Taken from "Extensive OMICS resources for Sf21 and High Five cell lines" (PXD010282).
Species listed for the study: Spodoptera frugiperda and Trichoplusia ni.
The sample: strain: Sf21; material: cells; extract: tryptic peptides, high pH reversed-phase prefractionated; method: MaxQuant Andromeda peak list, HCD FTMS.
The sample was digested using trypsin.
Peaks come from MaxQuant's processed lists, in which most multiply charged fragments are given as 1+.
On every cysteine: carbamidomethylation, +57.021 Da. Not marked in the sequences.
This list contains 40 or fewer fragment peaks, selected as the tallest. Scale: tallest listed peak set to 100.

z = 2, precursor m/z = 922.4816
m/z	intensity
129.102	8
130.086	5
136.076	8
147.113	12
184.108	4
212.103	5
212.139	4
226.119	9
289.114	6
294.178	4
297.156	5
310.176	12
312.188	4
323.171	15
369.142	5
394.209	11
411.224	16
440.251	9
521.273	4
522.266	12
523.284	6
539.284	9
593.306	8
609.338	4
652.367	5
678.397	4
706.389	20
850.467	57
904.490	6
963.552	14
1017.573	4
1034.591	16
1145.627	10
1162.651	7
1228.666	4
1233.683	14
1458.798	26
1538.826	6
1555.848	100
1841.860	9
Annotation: 147.113 y(1); 310.176 y(2); 411.224 y(3); 539.284 y(4); 652.367 y(5); 850.467 y(7); 963.552 y(8); 1034.591 y(9); 1162.651 y(10); 1233.683 y(11); 1458.798 y(13); 1555.848 y(14); 289.114 b(3); 129.102 y(1)-H2O; 130.086 y(1)-NH3; 521.273 y(4)-H2O; 1145.627 y(10)-NH3; 1538.826 y(14)-NH3; 369.142 b(4)-NH3; 184.108 internal NP-CO; 212.103 internal NP; 226.119 internal PQ; 297.156 internal PQA; 323.171 internal PPQ; 394.209 internal PPQA; 440.251 internal PTLQ; 522.266 internal PPQAQ; 593.306 internal PPQAQA; 609.338 internal PQAQAL; 136.076 Y immonium
Candidate: SSNPPQAQALPTLQTYK (0.99)
Elemental formula: C81H130N22O27
Theoretical neutral mass: 1842.9476 Da
Error: +0.6 ppm
Explained intensity: 87%
Bond coverage: 12 of 16
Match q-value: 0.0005
Stretches of unproven order: S1-N3, P5-Q6, P11-T12